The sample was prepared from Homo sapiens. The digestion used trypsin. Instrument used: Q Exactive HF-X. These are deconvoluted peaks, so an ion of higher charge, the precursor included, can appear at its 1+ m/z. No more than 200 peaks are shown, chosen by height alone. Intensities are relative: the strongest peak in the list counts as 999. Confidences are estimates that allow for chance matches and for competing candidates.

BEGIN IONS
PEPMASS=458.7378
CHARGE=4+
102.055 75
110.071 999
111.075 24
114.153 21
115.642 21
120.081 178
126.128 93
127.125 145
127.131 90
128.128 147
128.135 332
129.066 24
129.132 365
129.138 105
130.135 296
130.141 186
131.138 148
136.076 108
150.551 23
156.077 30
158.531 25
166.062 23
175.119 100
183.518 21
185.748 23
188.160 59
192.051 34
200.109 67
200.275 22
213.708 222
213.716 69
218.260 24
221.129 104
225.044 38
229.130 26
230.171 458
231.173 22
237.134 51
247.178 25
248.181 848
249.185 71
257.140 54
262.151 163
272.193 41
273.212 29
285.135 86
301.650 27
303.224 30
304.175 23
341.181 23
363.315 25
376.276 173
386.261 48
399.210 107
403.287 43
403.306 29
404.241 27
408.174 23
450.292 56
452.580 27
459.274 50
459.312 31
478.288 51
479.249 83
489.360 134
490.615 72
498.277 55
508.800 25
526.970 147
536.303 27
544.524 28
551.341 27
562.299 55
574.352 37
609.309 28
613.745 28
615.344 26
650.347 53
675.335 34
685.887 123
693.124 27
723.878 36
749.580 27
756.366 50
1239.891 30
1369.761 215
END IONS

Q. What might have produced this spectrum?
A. {"[+229.1629]-TFHFNTVEEVHSR": 0.99}

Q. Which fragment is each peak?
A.
imm(E)	102.06
imm(H)	110.07
imm(H) isotope	111.08
imm(F)	120.08
reporter ion	126.13
reporter ion	127.13
reporter ion	127.13
reporter ion	128.13
reporter ion	128.14
reporter ion	129.13
reporter ion	129.14
reporter ion	130.14
reporter ion	130.14
reporter ion	131.14
y1	175.12
y3 2+	200.11
whole tag	230.17
whole tag isotope	231.17
y2	262.15
a1	303.22
y3	399.21
a2	450.29
b2	478.29
y4	498.28
y10 2+	609.31
b3	615.34
y6	756.37